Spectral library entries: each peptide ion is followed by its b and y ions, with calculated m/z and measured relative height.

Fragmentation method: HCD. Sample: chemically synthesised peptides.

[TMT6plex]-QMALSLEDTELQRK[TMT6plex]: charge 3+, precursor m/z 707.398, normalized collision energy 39
266.692 30 y2++
330.721 40 y3++
358.229 649 b1
376.276 589 y1
387.263 270 y4++
451.785 50 y5++
489.269 330 b2
502.309 999 y6++
559.822 170 y7++
560.306 500 b3
624.343 30 y8++
660.435 30 y3
673.390 370 b4
680.885 70 y9++
724.401 120 y10++
760.422 350 b5
773.519 70 y4
780.943 100 y11++
816.462 170 y12++
873.507 140 b6
881.982 360 y13++
902.562 30 y5
1002.549 80 b7
1003.610 130 y6
1117.576 130 b8
1247.679 50 y8
1347.666 30 b10
1360.763 40 y9
1447.795 80 y10

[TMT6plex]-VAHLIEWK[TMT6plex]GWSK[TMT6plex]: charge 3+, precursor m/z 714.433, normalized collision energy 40
269.171 100 b3++
325.713 80 b4++
329.239 749 b1
376.276 799 y1
400.276 789 b2
463.308 430 y2
532.337 110 y5++
537.335 999 b3
625.377 240 y6++
649.387 180 y3
650.419 579 b4
689.898 140 y7++
706.409 759 y4
718.445 110 b8++
746.440 200 y8++
763.503 330 b5
802.982 160 y9++
871.511 170 y10++
892.545 390 b6
907.030 140 y11++
1063.666 130 y5
1078.625 80 b7
1249.746 150 y6
1378.788 100 y7
1491.872 60 y8

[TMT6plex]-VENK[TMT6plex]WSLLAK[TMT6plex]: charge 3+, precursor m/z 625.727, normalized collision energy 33
329.239 333 b1
376.276 666 y1
447.313 666 y2
458.281 333 b2
465.295 666 b4++
558.334 999 b5++
560.397 666 y3
601.850 999 b6++
658.392 999 b7++
673.481 333 y4
709.450 666 y8++
714.934 666 b8++
750.453 333 b9++
760.513 666 y5
773.971 999 y9++

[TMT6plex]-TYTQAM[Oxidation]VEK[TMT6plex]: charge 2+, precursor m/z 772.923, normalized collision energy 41
331.218 969 b1
376.276 999 y1
494.281 649 b2
505.318 649 y2
595.329 589 b3
604.387 460 y3
723.387 929 b4
751.422 40 y4
794.425 829 b5
822.459 30 y5
941.460 50 b6
950.518 60 y6
1051.566 30 y7
1169.571 30 b8

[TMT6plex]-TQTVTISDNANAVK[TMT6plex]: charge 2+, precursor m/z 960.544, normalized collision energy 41
331.218 609 b1
376.276 999 y1
459.276 729 b2
475.344 380 y2
546.381 260 y3
560.324 889 b3
659.393 589 b4
660.424 200 y4
731.461 80 y5
760.440 549 b5
845.504 160 y6
873.524 120 b6
960.531 110 y7
1047.563 80 y8
1075.583 140 b8
1160.647 30 y9
1189.626 60 b9
1260.663 20 b10
1261.695 40 y10
1374.706 30 b11
1445.743 10 b12

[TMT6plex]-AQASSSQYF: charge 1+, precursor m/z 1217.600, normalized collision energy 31
166.086 20 y1
301.207 300 b1
329.150 30 y2
429.266 649 b2
500.303 539 b3
587.335 519 b4
674.367 480 b5
761.399 470 b6
889.458 999 b7
917.400 10 y8
1052.521 529 b8

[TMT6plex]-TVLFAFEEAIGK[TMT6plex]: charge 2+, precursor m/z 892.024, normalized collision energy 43
331.218 979 b1
376.276 250 y1
430.286 999 b2
433.297 689 y2
543.370 759 b3
546.381 210 y3
617.418 190 y4
690.439 430 b4
746.461 110 y5
761.476 300 b5
875.504 80 y6
908.544 100 b6
1022.572 70 y7
1037.587 100 b7
1093.609 60 y8
1166.630 90 b8
1237.667 40 b9
1240.677 40 y9
1353.762 20 y10

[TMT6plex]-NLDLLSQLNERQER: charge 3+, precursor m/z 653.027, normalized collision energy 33
175.119 839 y1
294.664 699 y4++
304.162 60 y2
344.213 200 b1
359.186 70 y5++
416.207 30 y6++
432.220 120 y3
457.297 100 b2
472.749 60 y7++
536.778 50 y8++
572.324 899 b3
580.294 70 y9++
588.321 30 y4
636.836 60 y10++
685.408 709 b4
693.378 999 y11++
750.892 110 y12++
763.430 70 b11++
798.492 220 b5
807.434 110 y13++
827.460 40 b12++
831.407 10 y6
885.524 90 b6
891.981 380 b13++
1013.583 70 b7
1369.752 20 b10

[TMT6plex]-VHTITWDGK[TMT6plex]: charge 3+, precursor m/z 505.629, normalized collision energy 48
233.652 599 b2++
284.176 280 b3++
329.239 999 b1
376.276 140 y1
433.297 699 y2
466.298 739 b2
548.324 390 y3
567.345 200 b3
680.429 20 b4
734.403 60 y4
835.451 30 y5